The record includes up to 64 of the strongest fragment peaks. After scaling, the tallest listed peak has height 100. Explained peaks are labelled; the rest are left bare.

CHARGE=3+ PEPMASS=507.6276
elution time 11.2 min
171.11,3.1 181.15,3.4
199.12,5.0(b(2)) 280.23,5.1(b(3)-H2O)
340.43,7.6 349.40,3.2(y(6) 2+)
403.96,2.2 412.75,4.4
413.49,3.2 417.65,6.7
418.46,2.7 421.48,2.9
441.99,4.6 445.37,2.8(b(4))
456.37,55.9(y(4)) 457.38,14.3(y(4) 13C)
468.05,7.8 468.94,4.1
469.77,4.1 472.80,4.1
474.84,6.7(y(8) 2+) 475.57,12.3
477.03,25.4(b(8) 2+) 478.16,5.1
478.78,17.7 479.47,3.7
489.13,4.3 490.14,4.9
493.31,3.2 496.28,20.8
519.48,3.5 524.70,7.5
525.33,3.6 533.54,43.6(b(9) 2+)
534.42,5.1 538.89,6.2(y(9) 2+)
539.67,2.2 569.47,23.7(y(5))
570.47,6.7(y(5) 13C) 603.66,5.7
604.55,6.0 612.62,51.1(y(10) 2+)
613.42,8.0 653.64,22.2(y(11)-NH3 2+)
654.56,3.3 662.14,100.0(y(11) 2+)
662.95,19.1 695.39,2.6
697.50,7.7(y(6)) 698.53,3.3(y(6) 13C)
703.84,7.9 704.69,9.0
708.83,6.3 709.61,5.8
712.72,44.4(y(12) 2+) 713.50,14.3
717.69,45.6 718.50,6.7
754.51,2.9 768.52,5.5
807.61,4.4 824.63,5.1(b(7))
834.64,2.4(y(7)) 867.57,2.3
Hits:
1. PTVFKNHQLPLAR | 99%
Modifications: none; Molecular formula: C70H113N21O17; Error: -0.9 ppm; Share of listed intensity explained: 58%; Backbone bonds with an ion: 9 of 12; Species: Chlamydomonas reinhardtii; Measured neutral mass: 1519.861 Da; Cleavage: one end was not made by the enzyme

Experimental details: The analysed material came from Chlamydomonas reinhardtii. The protease here was trypsin. Fragmentation: CID; instrument: LTQ Orbitrap. The fragment scans are low resolution (about ±0.5 m/z).